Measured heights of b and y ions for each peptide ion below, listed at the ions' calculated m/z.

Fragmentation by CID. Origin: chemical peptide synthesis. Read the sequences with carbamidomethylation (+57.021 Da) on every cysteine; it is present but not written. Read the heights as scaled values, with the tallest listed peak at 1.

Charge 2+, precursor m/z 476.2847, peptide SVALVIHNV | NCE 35
187.108:0.36 "b2"
232.129:0.12 "y2"
258.145:0.25 "b3"
291.174:0.02 "y5²⁺"
369.188:0.27 "y3"
371.229:0.46 "b4"
383.235:0.20 "y7²⁺"
417.745:0.94 "b8²⁺"
432.769:0.16 "y8²⁺"
470.297:0.09 "b5"
482.272:0.45 "y4"
581.341:0.55 "y5"
583.381:0.18 "b6"
694.425:0.26 "y6"
720.440:0.21 "b7"
765.462:1.00 "y7"
834.483:0.29 "b8"
864.530:0.01 "y8"

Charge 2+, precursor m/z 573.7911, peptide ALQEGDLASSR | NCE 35
175.119:0.01 "y1"
185.128:0.05 "b2"
262.151:0.07 "y2"
267.156:0.01 "y5²⁺"
313.187:0.16 "b3"
349.183:0.33 "y3"
353.180:0.01 "y7²⁺"
417.701:0.01 "y8²⁺"
420.220:0.28 "y4"
442.230:0.17 "b4"
481.731:1.00 "y9²⁺"
499.251:0.06 "b5"
533.304:0.13 "y5"
538.273:0.06 "y10²⁺"
614.278:0.07 "b6"
648.331:0.11 "y6"
705.353:0.47 "y7"
727.362:0.12 "b7"
798.399:0.20 "b8"
834.395:0.62 "y8"
885.431:0.07 "b9"
962.454:0.16 "y9"
972.463:0.01 "b10"
1075.538:0.01 "y10"

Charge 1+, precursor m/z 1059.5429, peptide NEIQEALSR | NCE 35
357.177:0.05 "b3"
375.235:0.02 "y3"
446.272:0.32 "y4"
485.235:0.02 "b4"
575.315:0.03 "y5"
614.278:0.05 "b5"
685.315:0.10 "b6"
703.373:0.04 "y6"
798.399:0.08 "b7"
816.457:1.00 "y7"
885.431:0.04 "b8"
945.500:0.05 "y8"

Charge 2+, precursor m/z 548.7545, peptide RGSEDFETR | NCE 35
175.119:0.14 "y1"
214.130:0.03 "b2"
273.119:0.01 "b5²⁺"
276.167:0.73 "y2"
301.162:0.04 "b3"
334.156:0.01 "y5²⁺"
346.654:0.01 "b6²⁺"
398.677:0.01 "y6²⁺"
405.209:0.03 "y3"
411.175:0.01 "b7²⁺"
430.204:0.33 "b4"
442.193:0.01 "y7²⁺"
461.699:0.05 "b8²⁺"
470.704:0.01 "y8²⁺"
545.231:0.34 "b5"
552.278:0.12 "y4"
667.305:0.21 "y5"
692.300:0.16 "b6"
796.347:0.02 "y6"
821.342:1.00 "b7"
883.379:0.06 "y7"
922.390:0.24 "b8"
940.401:0.24 "y8"

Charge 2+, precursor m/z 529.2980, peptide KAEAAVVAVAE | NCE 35
148.060:0.01 "y1"
200.139:0.01 "b2"
219.098:0.42 "y2"
318.166:0.07 "y3"
329.182:0.01 "b3"
335.200:0.01 "b7²⁺"
370.719:0.11 "b8²⁺"
389.203:0.15 "y4"
400.219:0.02 "b4"
420.253:0.55 "b9²⁺"
455.771:0.82 "b10²⁺"
471.256:0.09 "b5"
488.271:0.19 "y5"
570.325:0.24 "b6"
587.340:0.06 "y6"
658.377:0.01 "y7"
669.393:0.26 "b7"
729.414:0.01 "y8"
740.430:0.26 "b8"
839.499:1.00 "b9"
858.457:0.01 "y9"
910.536:0.36 "b10"
929.494:0.01 "y10"

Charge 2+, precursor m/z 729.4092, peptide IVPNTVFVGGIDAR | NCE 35
213.160:0.01 "b2"
246.156:0.01 "y2"
310.213:0.01 "b3"
344.193:0.01 "y7²⁺"
361.183:0.01 "y3"
417.727:0.01 "y8²⁺"
424.255:0.01 "b4"
467.261:0.01 "y9²⁺"
474.267:0.01 "y4"
525.303:0.01 "b5"
531.289:0.02 "y5"
588.310:0.05 "y6"
623.333:1.00 "y12²⁺"
672.867:0.01 "y13²⁺"
687.378:0.02 "y7"
771.440:0.01 "b7"
834.447:0.06 "y8"
870.508:0.02 "b8"
927.530:0.01 "b9"
933.515:0.01 "y9"
984.551:0.01 "b10"
1034.563:0.01 "y10"
1097.635:0.01 "b11"
1148.606:0.01 "y11"
1212.662:0.01 "b12"
1245.659:0.04 "y12"
1283.699:0.01 "b13"

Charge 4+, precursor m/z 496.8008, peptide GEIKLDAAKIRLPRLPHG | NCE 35
187.071:0.05 "b2"
193.784:0.01 "y5³⁺"
212.121:0.01 "y4²⁺"
213.098:0.02 "y2"
226.134:0.01 "y6³⁺"
263.829:0.01 "y7³⁺"
271.171:0.01 "b5²⁺"
290.172:0.01 "y5²⁺"
300.155:0.02 "b3"
309.515:0.01 "b9³⁺"
310.151:0.01 "y3"
315.863:0.01 "y8³⁺"
338.698:0.01 "y6²⁺"
347.210:0.01 "b10³⁺"
353.558:0.01 "y9³⁺"
364.203:0.01 "b7²⁺"
395.240:0.03 "y7²⁺"
396.256:0.04 "y10³⁺"
399.243:0.02 "b11³⁺"
419.935:0.05 "y11³⁺"
423.235:0.02 "y4"
428.250:0.02 "b4"
436.938:0.02 "b12³⁺"
443.614:1.00 "y12³⁺"
469.289:0.05 "b13³⁺"
481.956:0.13 "y13³⁺"
519.651:0.63 "y14³⁺"
521.323:0.06 "b14³⁺"
529.833:0.07 "y9²⁺"
541.334:0.04 "b5"
559.017:0.03 "b15³⁺"
562.349:0.69 "y15³⁺"
579.336:0.02 "y5"
591.368:0.03 "b16³⁺"
593.880:0.20 "y10²⁺"
598.362:0.02 "b11²⁺"
629.399:0.10 "y11²⁺"
656.361:0.21 "b6"
664.917:0.14 "y12²⁺"
676.389:0.02 "y6"
703.430:0.01 "b13²⁺"
722.431:0.22 "y13²⁺"
727.398:0.04 "b7"
778.973:0.34 "y14²⁺"
781.480:0.01 "b14²⁺"
789.473:0.02 "y7"
798.436:0.01 "b8"
843.020:0.02 "y15²⁺"
886.549:0.01 "b16²⁺"
926.531:0.01 "b9"
945.574:0.01 "y8"
1039.615:0.01 "b10"

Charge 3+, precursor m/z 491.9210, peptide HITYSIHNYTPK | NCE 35
147.113:0.03 "y1"
173.110:0.04 "y3²⁺"
244.166:0.24 "y2"
251.150:0.34 "b2"
258.134:0.04 "b4²⁺"
301.650:0.02 "b5²⁺"
345.213:0.09 "y3"
352.198:0.02 "b3"
358.192:0.02 "b6²⁺"
380.193:0.55 "y6²⁺"
426.722:0.32 "b7²⁺"
436.735:0.11 "y7²⁺"
480.251:0.89 "y8²⁺"
483.743:0.49 "b8²⁺"
508.277:0.04 "y4"
515.261:0.05 "b4"
561.783:0.04 "y9²⁺"
565.275:0.25 "b9²⁺"
602.293:0.23 "b5"
612.306:1.00 "y10²⁺"
615.799:0.56 "b10²⁺"
622.320:0.57 "y5"
664.325:0.19 "b11²⁺"
668.848:0.36 "y11²⁺"
715.377:0.15 "b6"
759.378:0.21 "y6"
852.436:0.04 "b7"
872.462:0.02 "y7"
959.495:0.08 "y8"
966.479:0.01 "b8"
1122.558:0.02 "y9"
1129.542:0.01 "b9"
1230.590:0.01 "b10"

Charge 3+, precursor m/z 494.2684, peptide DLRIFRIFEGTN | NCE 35
229.118:0.01 "b2"
234.108:0.05 "y2"
249.655:0.01 "b4²⁺"
291.130:0.11 "y3"
385.219:0.06 "b3"
401.240:0.12 "b6²⁺"
418.717:0.01 "y7²⁺"
420.173:0.11 "y4"
457.782:0.10 "b7²⁺"
492.251:0.01 "y8²⁺"
498.303:0.01 "b4"
531.316:0.62 "b8²⁺"
548.793:0.01 "y9²⁺"
567.241:0.03 "y5"
595.838:1.00 "b9²⁺"
624.348:0.47 "b10²⁺"
626.844:0.05 "y10²⁺"
645.372:0.01 "b5"
680.325:0.03 "y6"
801.473:0.01 "b6"
836.426:0.01 "y7"

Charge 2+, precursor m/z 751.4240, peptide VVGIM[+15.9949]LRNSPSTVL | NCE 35
231.170:0.02 "y2"
256.166:0.02 "b3"
332.218:0.01 "y3"
369.250:0.05 "b4"
393.239:0.01 "b7²⁺"
419.250:0.01 "y4"
437.243:0.01 "y8²⁺"
516.285:0.38 "b5"
516.303:0.38 "y5"
567.303:0.01 "y10²⁺"
585.819:0.02 "b11²⁺"
603.335:0.05 "y6"
623.845:0.02 "y11²⁺"
629.369:0.28 "b6"
636.342:0.60 "b12²⁺"
652.356:0.21 "y12²⁺"
685.877:1.00 "b13²⁺"
701.890:0.04 "y13²⁺"
717.378:0.04 "y7"
785.470:0.12 "b7"
873.479:0.13 "y8"
899.513:0.11 "b8"
986.545:0.71 "b9"
986.563:0.71 "y9"
1083.598:0.01 "b10"
1133.598:0.19 "y10"
1170.630:0.08 "b11"
1246.682:0.01 "y11"
1271.678:0.08 "b12"
1303.704:0.09 "y12"
1370.746:0.01 "b13"
1402.772:0.01 "y13"

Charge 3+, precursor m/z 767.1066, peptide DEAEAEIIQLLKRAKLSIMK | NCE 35
245.077:0.11 "b2"
278.153:0.01 "y2"
296.180:0.01 "y5²⁺"
316.114:0.06 "b3"
360.228:0.01 "y6²⁺"
391.237:0.01 "y3"
445.157:0.05 "b4"
473.797:0.02 "y8²⁺"
478.269:0.03 "y4"
516.194:0.03 "b5"
537.844:0.04 "y9²⁺"
591.353:0.05 "y5"
594.386:0.05 "y10²⁺"
645.236:0.07 "b6"
650.929:0.13 "y11²⁺"
677.367:0.41 "b12²⁺"
714.958:0.13 "y12²⁺"
719.448:0.05 "y6"
755.417:0.27 "b13²⁺"
758.320:0.09 "b7"
771.500:0.03 "y13²⁺"
790.486:0.04 "y7"
828.042:0.41 "y14²⁺"
854.983:0.07 "b15²⁺"
871.404:0.08 "b8"
892.563:0.56 "y15²⁺"
911.525:0.04 "b16²⁺"
928.082:1.00 "y16²⁺"
946.587:0.04 "y8"
955.041:0.09 "b17²⁺"
992.603:0.68 "y17²⁺"
999.463:0.02 "b9"
1011.583:0.15 "b18²⁺"
1028.122:0.49 "y18²⁺"
1074.682:0.02 "y9"
1077.104:0.27 "b19²⁺"
1092.643:0.01 "y19²⁺"
1112.547:0.02 "b10"
1187.766:0.01 "y10"
1225.631:0.01 "b11"
1300.850:0.01 "y11"
1353.726:0.01 "b12"
1428.908:0.01 "y12"
1509.827:0.01 "b13"
1541.992:0.01 "y13"
1580.864:0.01 "b14"